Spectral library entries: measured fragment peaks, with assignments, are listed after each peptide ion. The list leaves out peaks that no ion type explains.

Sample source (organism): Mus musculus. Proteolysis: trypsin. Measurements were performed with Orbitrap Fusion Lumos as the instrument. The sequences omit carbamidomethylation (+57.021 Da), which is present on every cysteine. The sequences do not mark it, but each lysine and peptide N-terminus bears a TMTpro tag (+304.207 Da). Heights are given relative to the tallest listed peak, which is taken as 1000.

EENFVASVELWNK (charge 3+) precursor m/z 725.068
102.057|96 (immonium E)
120.081|971 (immonium F)
159.093|280 (immonium W)
305.215|176 (tag ion)
367.713|117 (y3-NH3++)
434.258|101 (b1)
451.321|458 (y1)
563.302|132 (b2)
565.366|577 (y2)
677.345|1000 (b3)
751.446|281 (y3)
824.417|860 (b4)
923.485|341 (b5)
1063.539|203 (b7-H2O)
Probability correct: 0.99